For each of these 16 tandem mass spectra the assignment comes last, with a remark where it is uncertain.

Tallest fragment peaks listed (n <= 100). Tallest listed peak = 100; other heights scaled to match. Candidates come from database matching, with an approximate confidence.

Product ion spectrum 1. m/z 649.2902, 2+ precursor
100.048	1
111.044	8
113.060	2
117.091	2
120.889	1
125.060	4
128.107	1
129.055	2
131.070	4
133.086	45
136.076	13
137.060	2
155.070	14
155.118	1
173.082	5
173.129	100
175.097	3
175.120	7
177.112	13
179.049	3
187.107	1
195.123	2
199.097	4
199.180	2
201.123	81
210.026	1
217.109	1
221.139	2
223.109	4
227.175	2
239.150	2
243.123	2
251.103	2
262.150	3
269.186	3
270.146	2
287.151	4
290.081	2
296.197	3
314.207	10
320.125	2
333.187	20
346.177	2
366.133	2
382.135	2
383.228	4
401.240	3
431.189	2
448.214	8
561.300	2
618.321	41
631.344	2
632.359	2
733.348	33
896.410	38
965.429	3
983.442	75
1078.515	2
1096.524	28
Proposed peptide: not identified

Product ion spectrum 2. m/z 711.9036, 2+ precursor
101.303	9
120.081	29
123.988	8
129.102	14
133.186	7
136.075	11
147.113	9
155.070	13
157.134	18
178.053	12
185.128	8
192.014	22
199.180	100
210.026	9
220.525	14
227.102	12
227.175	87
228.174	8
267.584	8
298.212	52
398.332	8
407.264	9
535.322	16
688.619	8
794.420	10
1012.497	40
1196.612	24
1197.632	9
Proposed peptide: ILAISNFEQLFK
Confidence: confident
Fragment ions:
y1 +K 147.113
y3 +LF 407.264
y4 +Q 535.322
y8 1012.497
b2 +IL 227.175
b3 +A 298.212
y1-H2O 129.102
a2 199.180
internal LA-CO 157.134
internal LA 185.128
imm. F 120.081

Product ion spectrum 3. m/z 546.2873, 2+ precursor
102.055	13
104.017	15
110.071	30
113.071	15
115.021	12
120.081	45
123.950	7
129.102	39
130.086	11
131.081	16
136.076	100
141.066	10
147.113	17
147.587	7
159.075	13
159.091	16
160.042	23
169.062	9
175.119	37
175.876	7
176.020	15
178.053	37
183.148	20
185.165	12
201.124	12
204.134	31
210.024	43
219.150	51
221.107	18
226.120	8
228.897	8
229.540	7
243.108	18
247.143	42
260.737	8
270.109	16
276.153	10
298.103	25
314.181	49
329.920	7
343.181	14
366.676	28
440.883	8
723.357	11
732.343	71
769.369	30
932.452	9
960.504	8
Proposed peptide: no peptide assigned

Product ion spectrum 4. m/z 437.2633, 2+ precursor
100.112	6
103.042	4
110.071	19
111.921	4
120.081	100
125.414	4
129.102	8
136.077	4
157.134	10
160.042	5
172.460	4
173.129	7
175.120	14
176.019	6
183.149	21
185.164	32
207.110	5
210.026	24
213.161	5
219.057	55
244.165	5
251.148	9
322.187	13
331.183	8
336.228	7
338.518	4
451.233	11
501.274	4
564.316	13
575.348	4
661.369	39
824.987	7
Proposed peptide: VIPLEFR
Confidence: probable
Fragment ions:
y1 +R 175.120
y2 +F 322.187
y3 +E 451.233
y4 +L 564.316
y5 +P 661.369
b2 +VI 213.161
a2 185.164
imm. F 120.081

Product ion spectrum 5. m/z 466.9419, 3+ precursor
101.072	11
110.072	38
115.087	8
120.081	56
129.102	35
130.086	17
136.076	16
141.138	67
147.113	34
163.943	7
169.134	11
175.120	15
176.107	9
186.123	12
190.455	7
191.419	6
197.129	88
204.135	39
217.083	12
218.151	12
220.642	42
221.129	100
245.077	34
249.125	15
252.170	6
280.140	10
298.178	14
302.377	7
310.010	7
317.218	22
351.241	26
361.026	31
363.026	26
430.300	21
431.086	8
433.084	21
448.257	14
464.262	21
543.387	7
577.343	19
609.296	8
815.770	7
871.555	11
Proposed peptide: TFAAHGATVLLLGK
Confidence: confident
Fragment ions:
y1 +K 147.113
y2 +G 204.135
y3 +L 317.218
y4 +L 430.300
y5 +L 543.387
y9 871.555
b2 +TF 249.125
y1-H2O 129.102
y1-NH3 130.086
y2-H2O 186.123
a2 221.129
internal AAH 280.140
imm. H 110.072
imm. F 120.081

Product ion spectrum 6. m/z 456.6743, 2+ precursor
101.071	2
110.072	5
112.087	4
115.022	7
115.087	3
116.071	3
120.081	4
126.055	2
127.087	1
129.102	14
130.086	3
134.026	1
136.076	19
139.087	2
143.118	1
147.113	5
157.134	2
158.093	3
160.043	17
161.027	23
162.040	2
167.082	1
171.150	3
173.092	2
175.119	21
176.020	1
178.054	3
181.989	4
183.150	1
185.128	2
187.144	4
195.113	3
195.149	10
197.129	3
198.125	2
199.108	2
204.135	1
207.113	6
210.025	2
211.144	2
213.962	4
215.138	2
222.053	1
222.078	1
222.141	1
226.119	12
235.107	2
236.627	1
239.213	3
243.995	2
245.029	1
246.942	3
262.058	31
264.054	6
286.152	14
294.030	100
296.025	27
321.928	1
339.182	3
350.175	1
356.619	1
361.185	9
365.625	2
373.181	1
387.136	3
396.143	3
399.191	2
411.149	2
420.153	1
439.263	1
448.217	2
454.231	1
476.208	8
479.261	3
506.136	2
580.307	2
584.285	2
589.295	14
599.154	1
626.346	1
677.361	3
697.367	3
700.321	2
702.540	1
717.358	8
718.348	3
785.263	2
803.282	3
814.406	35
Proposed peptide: unassigned

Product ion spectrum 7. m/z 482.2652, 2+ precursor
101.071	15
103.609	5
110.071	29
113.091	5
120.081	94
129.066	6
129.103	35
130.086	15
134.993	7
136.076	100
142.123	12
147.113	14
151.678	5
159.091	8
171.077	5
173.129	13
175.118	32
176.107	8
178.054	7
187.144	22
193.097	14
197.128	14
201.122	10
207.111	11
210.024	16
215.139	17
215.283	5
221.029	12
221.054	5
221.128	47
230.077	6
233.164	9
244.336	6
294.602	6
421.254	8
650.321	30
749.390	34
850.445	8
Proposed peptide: LTVNDFVR
Confidence: probable
Fragment ions:
y1 +R 175.118
y3 +FV 421.254
y5 +ND 650.321
y6 +V 749.390
y7 +T 850.445
b2 +LT 215.139
b2-H2O 197.128
a2 187.144
imm. F 120.081

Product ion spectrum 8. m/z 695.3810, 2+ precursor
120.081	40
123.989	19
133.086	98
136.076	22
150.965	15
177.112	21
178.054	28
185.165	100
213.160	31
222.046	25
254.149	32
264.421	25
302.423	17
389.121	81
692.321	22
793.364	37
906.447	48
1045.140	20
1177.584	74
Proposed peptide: VLGTLLTWMAER
Confidence: probable
Fragment ions:
y5 692.321
y6 +T 793.364
y7 +L 906.447
y10 +GTL 1177.584
b2 +VL 213.160
a2 185.165

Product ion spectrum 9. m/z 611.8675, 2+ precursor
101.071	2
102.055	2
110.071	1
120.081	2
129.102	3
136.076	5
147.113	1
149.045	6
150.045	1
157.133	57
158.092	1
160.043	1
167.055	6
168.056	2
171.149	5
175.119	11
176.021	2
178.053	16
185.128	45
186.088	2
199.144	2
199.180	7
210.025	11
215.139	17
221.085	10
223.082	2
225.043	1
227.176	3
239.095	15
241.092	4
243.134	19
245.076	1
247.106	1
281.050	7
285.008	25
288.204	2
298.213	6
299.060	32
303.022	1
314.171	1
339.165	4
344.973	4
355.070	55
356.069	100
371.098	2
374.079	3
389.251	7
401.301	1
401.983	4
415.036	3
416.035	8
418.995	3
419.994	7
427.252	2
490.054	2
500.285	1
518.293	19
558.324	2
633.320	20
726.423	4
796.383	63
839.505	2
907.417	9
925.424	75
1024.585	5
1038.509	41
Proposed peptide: no reliable match

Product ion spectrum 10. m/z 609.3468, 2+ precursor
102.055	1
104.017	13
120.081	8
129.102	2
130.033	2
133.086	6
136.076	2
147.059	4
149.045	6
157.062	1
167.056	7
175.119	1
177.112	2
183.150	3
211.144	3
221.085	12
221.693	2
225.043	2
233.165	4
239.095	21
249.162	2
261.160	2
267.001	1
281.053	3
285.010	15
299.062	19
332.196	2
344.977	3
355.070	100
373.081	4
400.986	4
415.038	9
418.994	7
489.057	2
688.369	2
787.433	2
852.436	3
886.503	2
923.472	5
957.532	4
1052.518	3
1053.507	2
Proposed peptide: LFAVEELQLR
Confidence: possible
Fragment ions:
y1 +R 175.119
y6 787.433
y7 +V 886.503
y8 +A 957.532
b2 +LF 261.160
b3 +A 332.196
a2 233.165
imm. E 102.055
imm. F 120.081

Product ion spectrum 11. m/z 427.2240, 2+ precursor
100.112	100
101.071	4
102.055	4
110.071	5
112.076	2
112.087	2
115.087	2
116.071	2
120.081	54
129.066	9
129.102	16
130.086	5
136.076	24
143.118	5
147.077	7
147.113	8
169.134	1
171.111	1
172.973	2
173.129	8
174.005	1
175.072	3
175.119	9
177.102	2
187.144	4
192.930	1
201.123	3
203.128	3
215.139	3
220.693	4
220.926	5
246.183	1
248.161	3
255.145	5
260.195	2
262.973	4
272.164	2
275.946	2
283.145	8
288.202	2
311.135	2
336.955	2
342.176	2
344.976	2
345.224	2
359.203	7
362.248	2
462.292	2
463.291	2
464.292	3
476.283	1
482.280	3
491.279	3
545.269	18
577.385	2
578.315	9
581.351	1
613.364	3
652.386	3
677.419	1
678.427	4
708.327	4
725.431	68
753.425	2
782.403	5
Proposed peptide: AGFSSGSLK
Confidence: probable
Fragment ions:
y1 +K 147.113
y2 +L 260.195
y5 +SGS 491.279
y6 +S 578.315
y8 +GF 782.403
b2 +AG 129.066
y1-H2O 129.102
y1-NH3 130.086
a2 101.071
imm. F 120.081

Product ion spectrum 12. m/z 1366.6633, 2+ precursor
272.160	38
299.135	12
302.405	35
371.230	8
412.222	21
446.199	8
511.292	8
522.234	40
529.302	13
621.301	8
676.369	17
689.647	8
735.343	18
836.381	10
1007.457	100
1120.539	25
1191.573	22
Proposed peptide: SAIVSAFYTGTSENLAIGNTNVC(cam)NTK
Confidence: probable
Fragment ions:
y4 522.234
y5 +V 621.301
y6 +N 735.343
y7 +T 836.381
y9 +GN 1007.457
y10 +I 1120.539
y11 +A 1191.573
b3 +SAI 272.160
b4 +V 371.230
b6 +SA 529.302
b7 +F 676.369
b6-H2O 511.292

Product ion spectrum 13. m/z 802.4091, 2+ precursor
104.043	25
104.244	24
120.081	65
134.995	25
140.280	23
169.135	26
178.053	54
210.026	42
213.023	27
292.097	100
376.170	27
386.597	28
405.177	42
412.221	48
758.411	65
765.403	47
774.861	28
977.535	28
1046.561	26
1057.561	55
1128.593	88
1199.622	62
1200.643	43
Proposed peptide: SGM(ox)LAADAIAEALAAGR
Confidence: probable
Fragment ions:
y8 758.411
y11 +DAI 1057.561
y12 +A 1128.593
y13 +A 1199.622
b3 +SGM(ox) 292.097
b4 +L 405.177

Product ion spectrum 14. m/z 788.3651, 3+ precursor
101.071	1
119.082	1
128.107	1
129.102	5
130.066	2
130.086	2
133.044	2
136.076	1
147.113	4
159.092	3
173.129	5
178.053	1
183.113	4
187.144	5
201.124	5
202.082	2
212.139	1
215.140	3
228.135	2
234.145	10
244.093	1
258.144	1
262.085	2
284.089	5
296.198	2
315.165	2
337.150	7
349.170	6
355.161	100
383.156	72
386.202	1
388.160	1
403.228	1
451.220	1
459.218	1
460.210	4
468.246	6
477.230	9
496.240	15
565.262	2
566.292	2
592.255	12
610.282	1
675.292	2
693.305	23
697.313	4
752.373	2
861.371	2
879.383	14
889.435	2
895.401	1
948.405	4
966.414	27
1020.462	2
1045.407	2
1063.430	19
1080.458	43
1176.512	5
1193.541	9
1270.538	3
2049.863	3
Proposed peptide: VTITC(cam)SASSSVSYMHWYQQK
Confidence: probable
Fragment ions:
y1 +K 147.113
y3 +QQ 403.228
y4 +Y 566.292
y5 +W 752.373
y6 +H 889.435
y7 +M 1020.462
y17 2049.863
b2 +VT 201.124
y1-H2O 129.102
y1-NH3 130.086
y2-NH3 258.144
y3-NH3 386.202
y16-NH3 2+ 966.414
b2-H2O 183.113
b3-H2O 296.198
a2 173.129
imm. Q 101.071
imm. C(cam) 133.044
imm. Y 136.076
imm. W 159.092

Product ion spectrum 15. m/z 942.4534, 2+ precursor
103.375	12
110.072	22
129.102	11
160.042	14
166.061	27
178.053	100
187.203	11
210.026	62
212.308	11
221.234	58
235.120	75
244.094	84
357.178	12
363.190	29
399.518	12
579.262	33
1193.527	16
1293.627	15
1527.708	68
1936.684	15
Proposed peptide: DAGLPHTSAEQVVTDSEK
Confidence: probable
Fragment ions:
y3 +SEK 363.190
y5 +TD 579.262
y12 1293.627
y14 +PH 1527.708
b3 +DAG 244.094
b4 +L 357.178
y1-H2O 129.102
imm. H 110.072

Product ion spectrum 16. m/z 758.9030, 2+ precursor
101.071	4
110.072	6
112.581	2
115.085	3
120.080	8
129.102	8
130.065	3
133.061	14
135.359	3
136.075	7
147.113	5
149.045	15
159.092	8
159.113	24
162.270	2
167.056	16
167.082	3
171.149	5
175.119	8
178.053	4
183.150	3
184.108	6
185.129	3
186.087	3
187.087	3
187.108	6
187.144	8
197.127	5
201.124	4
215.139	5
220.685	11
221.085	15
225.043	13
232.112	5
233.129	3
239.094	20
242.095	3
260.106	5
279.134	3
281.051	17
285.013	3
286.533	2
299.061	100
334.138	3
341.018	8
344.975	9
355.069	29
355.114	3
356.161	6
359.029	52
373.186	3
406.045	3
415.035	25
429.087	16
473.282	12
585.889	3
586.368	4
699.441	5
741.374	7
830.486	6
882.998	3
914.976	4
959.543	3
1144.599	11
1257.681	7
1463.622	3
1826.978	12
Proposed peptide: QMLGQEMLIGQLR
Confidence: probable
Fragment ions:
y1 +R 175.119
y4 +GQL 473.282
y5 +I 586.368
y6 +L 699.441
y7 +M 830.486
y8 +E 959.543
y10 +GQ 1144.599
y11 +L 1257.681
b2 +QM 260.106
b3 +L 373.186
b2-H2O 242.095
b3-NH3 356.161
a1 101.071
a2 232.112

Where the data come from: Digestion: trypsin. The instrument used was Orbitrap Fusion. The software merged each recognised isotope cluster into one peak at charge 1.